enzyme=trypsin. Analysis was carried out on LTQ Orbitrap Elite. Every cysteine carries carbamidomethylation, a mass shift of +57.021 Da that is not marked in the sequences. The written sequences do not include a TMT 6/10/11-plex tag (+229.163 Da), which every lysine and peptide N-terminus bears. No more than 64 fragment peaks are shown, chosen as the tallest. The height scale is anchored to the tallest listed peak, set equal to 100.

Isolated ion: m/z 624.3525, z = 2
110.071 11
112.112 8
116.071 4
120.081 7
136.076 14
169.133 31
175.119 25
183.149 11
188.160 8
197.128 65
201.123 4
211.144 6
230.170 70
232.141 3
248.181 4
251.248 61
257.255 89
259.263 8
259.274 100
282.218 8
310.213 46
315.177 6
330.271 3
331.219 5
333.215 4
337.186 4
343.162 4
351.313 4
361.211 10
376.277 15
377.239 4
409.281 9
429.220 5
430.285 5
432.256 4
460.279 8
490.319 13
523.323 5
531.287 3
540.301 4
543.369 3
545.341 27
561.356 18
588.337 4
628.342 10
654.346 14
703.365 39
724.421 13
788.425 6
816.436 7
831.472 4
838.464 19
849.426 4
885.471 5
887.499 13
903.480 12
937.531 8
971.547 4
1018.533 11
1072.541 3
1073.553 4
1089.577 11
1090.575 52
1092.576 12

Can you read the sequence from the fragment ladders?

Precursor (2+) at m/z 624.3525: neutral mass 1246.690 Da.

y ladder (C-terminus first), start = water + proton (19.018):
y1 175.119: +156.101 = R
y2 232.141: +57.022 = G
y4 432.256: +200.115 = a gap, perhaps L/I + S, or T + V
y5 545.341: +113.085 = L/I
y7 788.425: +243.084 = a gap, perhaps D + Q, or E + N, or G + W
y8 887.499: +99.074 = V
Beyond the last y ion, up to the whole peptide (MH+): 360.20 = M with the terminal +229.16

b ions in order from the N-terminus, measured from a proton (1.007):
b1 361.211: +360.204 = M with the terminal +229.16
b2 460.279: +99.068 = V
b3 588.337: +128.058 = Q
b4 703.365: +115.028 = D
b6 903.480: +200.115 = a gap, perhaps L/I + S, or T + V
What remains between the final b ion and the whole peptide (MH+, less water)? 326.21 = a gap that this step does not resolve

Joining the ladders at b 903.480 and y 432.256: 87.03 = S
Joining the ladders at b 903.480 and y 232.141: 113.08 = L/I

So the match is MVQDLSIGR, and its mass works out to 1246.691 Da. The steps do not tell L from I, so the letters chosen there are not shown by the ladders.

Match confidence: firm
Ion assignments:
175.119  y1
232.141  y2
432.256  y4
545.341  y5
788.425  y7
887.499  y8
361.211  b1
460.279  b2
588.337  b3
703.365  b4
903.480  b6
885.471  b6-H2O
333.215  a1
230.170  intact tag